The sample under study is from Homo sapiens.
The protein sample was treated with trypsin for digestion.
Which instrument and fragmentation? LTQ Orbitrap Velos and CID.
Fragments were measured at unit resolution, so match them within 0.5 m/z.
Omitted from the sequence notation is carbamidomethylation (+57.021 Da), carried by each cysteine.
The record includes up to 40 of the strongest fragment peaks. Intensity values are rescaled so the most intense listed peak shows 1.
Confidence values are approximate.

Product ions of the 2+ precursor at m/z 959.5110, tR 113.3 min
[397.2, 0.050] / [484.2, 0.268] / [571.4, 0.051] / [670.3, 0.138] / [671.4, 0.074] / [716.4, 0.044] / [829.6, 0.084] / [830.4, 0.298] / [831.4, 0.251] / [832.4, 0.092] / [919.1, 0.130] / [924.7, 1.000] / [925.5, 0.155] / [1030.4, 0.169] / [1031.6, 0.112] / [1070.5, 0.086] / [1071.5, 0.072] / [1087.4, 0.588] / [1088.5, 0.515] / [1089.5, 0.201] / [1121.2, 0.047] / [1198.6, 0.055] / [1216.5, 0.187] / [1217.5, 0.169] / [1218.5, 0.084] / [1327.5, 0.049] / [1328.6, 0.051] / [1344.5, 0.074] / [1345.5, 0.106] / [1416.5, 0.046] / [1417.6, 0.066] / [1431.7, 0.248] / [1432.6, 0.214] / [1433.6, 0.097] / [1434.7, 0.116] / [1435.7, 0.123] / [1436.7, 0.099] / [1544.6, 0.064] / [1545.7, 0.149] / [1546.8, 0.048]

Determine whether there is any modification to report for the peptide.
Modified: yes (a heavy SILAC label on K17).

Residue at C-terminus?
Lysine (K).

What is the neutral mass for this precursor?
1917.007 Da, obtained as 2 × (m/z − 1.00728).

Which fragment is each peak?
ion	m/z
y10	1087.4
y7	830.4
y4	484.2
b7	831.4
y13	1431.7
y13 iso1	1432.6
y11	1216.5
y9	1030.4
y11 iso1	1217.5
y8-H2O	925.5
y6	670.3
b13 iso1	1435.7
b13	1434.7
y9 iso1	1031.6
b7 iso1	832.4
b10-H2O	1070.5
y15^2	829.6
y6 iso1	671.4
y12	1344.5
b13-NH3	1417.6
y14	1544.6
y11-H2O	1198.6
y12-NH3 iso1	1328.6
y3	397.2
y12-NH3	1327.5
b13-H2O	1416.5
y13^2	716.4

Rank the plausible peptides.
FIILSQEGSLCSVSIEK[Label:13C(6)15N(2)]
How sure: secure